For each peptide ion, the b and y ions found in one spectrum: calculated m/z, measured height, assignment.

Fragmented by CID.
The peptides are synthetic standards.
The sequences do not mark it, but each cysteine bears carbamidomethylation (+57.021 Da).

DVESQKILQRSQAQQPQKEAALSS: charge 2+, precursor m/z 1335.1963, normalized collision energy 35
mz 431.177 intens 1 b4
mz 448.240 intens 1 y5
mz 559.236 intens 2 b5
mz 577.283 intens 1 y6
mz 629.325 intens 1 y12^2+
mz 687.331 intens 3 b6
mz 693.355 intens 2 y13^2+
mz 705.378 intens 8 y7
mz 800.415 intens 11 b7
mz 806.426 intens 1 b14^2+
mz 814.921 intens 2 y15^2+
mz 833.436 intens 1 y8
mz 870.455 intens 4 b15^2+
mz 913.499 intens 9 b8
mz 930.489 intens 41 y9
mz 935.492 intens 3 y17^2+
mz 983.011 intens 3 b17^2+
mz 992.035 intens 3 y18^2+
mz 1041.557 intens 20 b9
mz 1047.059 intens 23 b18^2+
mz 1056.082 intens 5 y19^2+
mz 1058.548 intens 5 y10
mz 1111.580 intens 37 b19^2+
mz 1120.111 intens 2 y20^2+
mz 1147.098 intens 33 b20^2+
mz 1163.627 intens 38 y21^2+
mz 1182.617 intens 48 b21^2+
mz 1186.606 intens 3 y11
mz 1197.659 intens 17 b10
mz 1228.149 intens 3 y22^2+
mz 1257.643 intens 11 y12
mz 1284.691 intens 8 b11
mz 1385.702 intens 4 y13
mz 1412.749 intens 21 b12
mz 1472.734 intens 9 y14
mz 1483.786 intens 19 b13
mz 1611.845 intens 40 b14
mz 1628.835 intens 21 y15
mz 1739.903 intens 100 b15
mz 1756.894 intens 6 y16
mz 1836.956 intens 2 b16
mz 1869.978 intens 15 y17
mz 1965.015 intens 9 b17
mz 1983.062 intens 7 y18

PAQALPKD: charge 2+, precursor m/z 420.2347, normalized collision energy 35
mz 134.045 intens 1 y1
mz 169.097 intens 26 b2
mz 236.642 intens 1 y4^2+
mz 262.140 intens 12 y2
mz 272.160 intens 1 y5^2+
mz 297.156 intens 53 b3
mz 336.190 intens 6 y6^2+
mz 353.716 intens 8 b7^2+
mz 359.193 intens 100 y3
mz 368.193 intens 44 b4
mz 371.708 intens 1 y7^2+
mz 472.277 intens 21 y4
mz 481.277 intens 66 b5
mz 543.314 intens 46 y5
mz 578.330 intens 18 b6
mz 671.372 intens 55 y6
mz 706.425 intens 2 b7
mz 742.409 intens 26 y7

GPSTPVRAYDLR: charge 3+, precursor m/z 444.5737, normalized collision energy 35
mz 144.605 intens 1 y2^2+
mz 155.081 intens 20 b2
mz 202.119 intens 1 y3^2+
mz 242.114 intens 5 b3
mz 283.650 intens 1 y4^2+
mz 288.203 intens 80 y2
mz 319.169 intens 1 y5^2+
mz 343.161 intens 9 b4
mz 383.714 intens 1 b8^2+
mz 397.219 intens 2 y6^2+
mz 403.230 intens 2 y3
mz 446.754 intens 1 y7^2+
mz 465.246 intens 1 b9^2+
mz 522.759 intens 36 b10^2+
mz 539.282 intens 1 b6
mz 545.804 intens 24 y9^2+
mz 566.293 intens 1 y4
mz 589.320 intens 100 y10^2+
mz 637.330 intens 2 y5
mz 637.846 intens 2 y11^2+
mz 695.383 intens 1 b7
mz 766.421 intens 1 b8
mz 793.432 intens 1 y6
mz 892.500 intens 1 y7
mz 929.484 intens 1 b9

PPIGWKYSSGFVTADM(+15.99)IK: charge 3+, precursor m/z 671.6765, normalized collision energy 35
mz 195.113 intens 1 b2
mz 260.197 intens 1 y2
mz 297.152 intens 1 y5^2+
mz 308.197 intens 5 b3
mz 340.200 intens 1 b6^2+
mz 347.676 intens 5 y6^2+
mz 365.218 intens 2 b4
mz 397.210 intens 2 y7^2+
mz 407.232 intens 10 y3
mz 421.732 intens 3 b7^2+
mz 465.248 intens 5 b8^2+
mz 470.744 intens 3 y8^2+
mz 508.764 intens 2 b9^2+
mz 522.259 intens 16 y4
mz 537.274 intens 3 b10^2+
mz 551.298 intens 18 b5
mz 586.287 intens 4 y11^2+
mz 593.296 intens 39 y5
mz 610.809 intens 19 b11^2+
mz 660.343 intens 45 b12^2+
mz 667.818 intens 1 y12^2+
mz 679.393 intens 8 b6
mz 694.344 intens 100 y6
mz 710.867 intens 11 b13^2+
mz 731.866 intens 3 y13^2+
mz 746.385 intens 5 b14^2+
mz 793.412 intens 46 y7
mz 803.899 intens 19 b15^2+
mz 824.906 intens 12 y14^2+
mz 842.456 intens 6 b7
mz 853.416 intens 18 y15^2+
mz 909.958 intens 13 y16^2+
mz 929.488 intens 5 b8
mz 933.958 intens 6 b17^2+
mz 940.481 intens 9 y8
mz 958.485 intens 31 y17^2+
mz 997.502 intens 13 y9
mz 1016.520 intens 3 b9
mz 1073.542 intens 2 b10
mz 1084.534 intens 6 y10
mz 1171.566 intens 4 y11
mz 1220.610 intens 4 b11
mz 1319.678 intens 2 b12
mz 1334.630 intens 1 y12